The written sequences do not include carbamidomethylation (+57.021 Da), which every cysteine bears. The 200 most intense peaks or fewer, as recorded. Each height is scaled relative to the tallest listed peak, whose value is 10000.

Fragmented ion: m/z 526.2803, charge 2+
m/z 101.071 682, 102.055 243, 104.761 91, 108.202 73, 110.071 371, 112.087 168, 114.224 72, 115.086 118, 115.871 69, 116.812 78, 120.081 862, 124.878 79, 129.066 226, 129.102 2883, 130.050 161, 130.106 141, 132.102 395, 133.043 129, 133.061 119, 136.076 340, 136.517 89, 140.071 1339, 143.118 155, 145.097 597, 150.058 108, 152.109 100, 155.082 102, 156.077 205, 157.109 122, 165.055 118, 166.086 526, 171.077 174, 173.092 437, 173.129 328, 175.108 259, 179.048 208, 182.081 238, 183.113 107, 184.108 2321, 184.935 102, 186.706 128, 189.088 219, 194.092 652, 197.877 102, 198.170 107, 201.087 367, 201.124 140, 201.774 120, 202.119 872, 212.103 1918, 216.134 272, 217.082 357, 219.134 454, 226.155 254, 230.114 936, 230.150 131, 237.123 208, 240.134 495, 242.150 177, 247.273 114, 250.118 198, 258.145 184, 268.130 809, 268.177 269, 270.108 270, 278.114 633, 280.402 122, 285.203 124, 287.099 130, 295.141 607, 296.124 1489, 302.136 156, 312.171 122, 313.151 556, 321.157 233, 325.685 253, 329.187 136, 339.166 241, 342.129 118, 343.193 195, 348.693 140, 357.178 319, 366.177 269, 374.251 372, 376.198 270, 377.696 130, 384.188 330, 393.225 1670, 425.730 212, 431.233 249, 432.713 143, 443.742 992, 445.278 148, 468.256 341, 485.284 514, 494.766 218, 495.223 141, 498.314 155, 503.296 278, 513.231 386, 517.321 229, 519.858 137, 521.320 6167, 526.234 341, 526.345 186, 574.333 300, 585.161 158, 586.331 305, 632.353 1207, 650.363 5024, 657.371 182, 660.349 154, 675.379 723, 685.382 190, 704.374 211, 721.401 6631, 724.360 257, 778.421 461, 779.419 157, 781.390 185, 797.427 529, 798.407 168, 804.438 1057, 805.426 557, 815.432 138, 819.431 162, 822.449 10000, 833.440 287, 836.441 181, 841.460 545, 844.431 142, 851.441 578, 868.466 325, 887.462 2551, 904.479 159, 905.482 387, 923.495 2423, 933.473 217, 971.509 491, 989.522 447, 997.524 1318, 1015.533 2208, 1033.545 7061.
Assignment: QTTAEKRAF
Probability: 0.99
Next best: -
Molecular formula: C45H74N14O15
Calculated mass: 1050.5458 Da
Organism: Caenorhabditis elegans
Order not fixed by the main ion series: none
Explained peaks: 166.09 is y1 | 237.12 is y2 | 393.23 is y3 | 521.32 is y4 | 650.36 is y5 | 325.69 is y5++ | 721.40 is y6 | 822.45 is y7 | 923.50 is y8 | 230.11 is b2 | 815.43 is b7 | 443.74 is b8++ | 376.20 is y3-NH3 | 632.35 is y5-H2O | 704.37 is y6-NH3 | 804.44 is y7-H2O | 805.43 is y7-NH3 | 905.48 is y8-H2O | 212.10 is b2-H2O | 313.15 is b3-H2O | 384.19 is b4-H2O | 513.23 is b5-H2O | 797.43 is b7-H2O | 798.41 is b7-NH3 | 868.47 is b8-H2O | 101.07 is a1 | 202.12 is a2 | 145.10 is internal-TA-CO | 155.08 is internal-TA-H2O | 173.09 is internal-TA | 201.09 is internal-AE | 230.15 is internal-EK-CO | 240.13 is internal-EK-H2O | 258.15 is internal-EK | 285.20 is internal-KR | 302.14 is internal-TAE | 485.28 is internal-AEKR | 102.06 is immonium E | 112.09 is immonium R-NH3 | 120.08 is immonium F

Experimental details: Organism(s): Caenorhabditis elegans. The sample: strain: syp-4::ha(ie29); gfp::cosa-1(meIs8); genotype: HA-tagged SYP-4, GFP-tagged COSA-1; material: meiotic nuclei from germline; time: young adult (48 hours after L1); medium: peptone-enriched nematode growth medium with E. coli OP50; treatment: bait: anti-HA antibody (SYP-4::HA); extract: anti-HA immunoprecipitation, in-gel digestion. Enzyme used for proteolysis: chymotrypsin.